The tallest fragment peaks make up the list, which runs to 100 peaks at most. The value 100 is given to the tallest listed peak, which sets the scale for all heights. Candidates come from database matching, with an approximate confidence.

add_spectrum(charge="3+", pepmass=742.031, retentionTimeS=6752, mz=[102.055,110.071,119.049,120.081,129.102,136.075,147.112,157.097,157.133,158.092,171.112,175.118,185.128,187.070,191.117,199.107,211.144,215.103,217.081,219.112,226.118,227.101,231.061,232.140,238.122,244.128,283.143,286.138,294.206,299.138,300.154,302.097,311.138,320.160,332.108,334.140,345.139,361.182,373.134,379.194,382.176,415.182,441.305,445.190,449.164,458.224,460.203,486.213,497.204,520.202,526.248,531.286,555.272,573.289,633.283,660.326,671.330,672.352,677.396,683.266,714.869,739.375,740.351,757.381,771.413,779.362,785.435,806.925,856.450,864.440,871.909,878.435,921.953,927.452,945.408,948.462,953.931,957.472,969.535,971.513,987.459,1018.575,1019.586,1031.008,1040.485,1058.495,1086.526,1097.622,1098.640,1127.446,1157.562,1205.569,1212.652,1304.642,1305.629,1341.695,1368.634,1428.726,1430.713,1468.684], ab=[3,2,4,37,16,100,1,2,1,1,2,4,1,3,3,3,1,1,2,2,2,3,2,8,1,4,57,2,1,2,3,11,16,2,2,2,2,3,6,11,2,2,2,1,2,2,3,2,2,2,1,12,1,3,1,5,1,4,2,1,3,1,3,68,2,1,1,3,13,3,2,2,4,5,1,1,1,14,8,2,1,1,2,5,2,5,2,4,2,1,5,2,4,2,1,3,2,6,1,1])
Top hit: YFADDALSEDKLVPEGIEGR
Match probability: 0.99
Lower-ranked matches: nothing close
PTMs: none
Elemental formula: C98H150N24O35
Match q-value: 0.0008
Neutral mass: 2223.071 Da
Labelled peaks:
* 102.055 = Imm-E
* 120.081 = Imm-F
* 136.075 = Imm-Y
* 157.133 = int(AL-CO)
* 158.092 = y1-NH3+
* 171.112 = int(GI)
* 175.118 = y1+
* 185.128 = int(AL)
* 187.070 = int(AD)
* 191.117 = int(FA-CO)
* 199.107 = int(PE-CO)
* 217.081 = int(SE)
* 219.112 = int(FA)
* 227.101 = int(PE)
* 231.061 = int(DD)
* 232.140 = y2+
* 244.128 = int(DK)
* 283.143 = a2+
* 300.154 = int(DAL)
* 302.097 = int(ADD)
* 311.138 = b2+
* 332.108 = int(SED)
* 334.140 = int(FAD)
* 361.182 = y3+
* 373.134 = int(ADDA)
* 379.194 = y7++
* 382.176 = b3+
* 415.182 = int(DDAL)
* 445.190 = int(LSED)
* 449.164 = int(FADD)
* 460.203 = int(SEDK)
* 497.204 = b4+
* 526.248 = int(PEGIE)
* 531.286 = y5+
* 660.326 = y6+
* 683.266 = b6+
* 714.869 = y13++
* 739.375 = y7-H2O+
* 740.351 = y7-NH3+
* 757.381 = y7+
* 771.413 = y14++
* 806.925 = y15++
* 856.450 = y8+
* 864.440 = y16++
* 921.953 = y17++
* 948.462 = y18-H2O++
* 957.472 = y18++
* 969.535 = y9+
* 1031.008 = y19++
* 1097.622 = y10+
* 1127.446 = b10+
* 1212.652 = y11+
* 1341.695 = y12+
* 1368.634 = b12+
* 1428.726 = y13+

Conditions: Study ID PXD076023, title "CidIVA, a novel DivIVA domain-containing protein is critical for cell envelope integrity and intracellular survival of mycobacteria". Conditions of this sample: organism: Mycobacterium smegmatis; material: cell lysate immunoprecipitate; treatment: anti-FLAG pull-down; time: 12 h growth. The proteins were cleaved with trypsin. Instrument: orbitrap; fragmentation: HCD.